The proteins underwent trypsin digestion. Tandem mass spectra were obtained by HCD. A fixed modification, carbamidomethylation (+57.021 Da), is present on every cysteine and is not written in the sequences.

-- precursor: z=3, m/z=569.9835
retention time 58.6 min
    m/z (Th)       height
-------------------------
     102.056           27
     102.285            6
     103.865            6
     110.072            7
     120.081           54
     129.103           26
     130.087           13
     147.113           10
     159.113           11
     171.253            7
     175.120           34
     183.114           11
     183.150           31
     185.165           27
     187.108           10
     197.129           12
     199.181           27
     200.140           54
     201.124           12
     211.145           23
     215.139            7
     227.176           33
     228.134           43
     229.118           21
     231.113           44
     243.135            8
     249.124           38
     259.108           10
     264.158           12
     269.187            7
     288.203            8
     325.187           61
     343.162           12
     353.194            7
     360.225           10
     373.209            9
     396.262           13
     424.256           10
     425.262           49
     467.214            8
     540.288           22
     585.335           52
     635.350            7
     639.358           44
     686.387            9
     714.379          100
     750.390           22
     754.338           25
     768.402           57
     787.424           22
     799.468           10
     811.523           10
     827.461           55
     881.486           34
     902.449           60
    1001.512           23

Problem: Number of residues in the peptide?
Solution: 14 residues.

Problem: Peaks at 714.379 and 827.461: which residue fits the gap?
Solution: A difference of 113.082 is observed; it matches leucine or isoleucine (L/I), residue mass 113.084.

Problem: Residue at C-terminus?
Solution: R, that is, arginine.

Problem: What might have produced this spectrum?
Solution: RSLLDELLEVDHIR (firm, 99%)

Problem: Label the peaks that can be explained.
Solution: 102.056 -> imm. E, 110.072 -> imm. H, 175.120 -> y1, 288.203 -> y2, 425.262 -> y3, 540.288 -> y4, 585.335 -> b5, 639.358 -> y5, 686.387 -> a6, 714.379 -> b6, 750.390 -> y6-H2O, 768.402 -> y6, 799.468 -> a7, 827.461 -> b7, 881.486 -> y7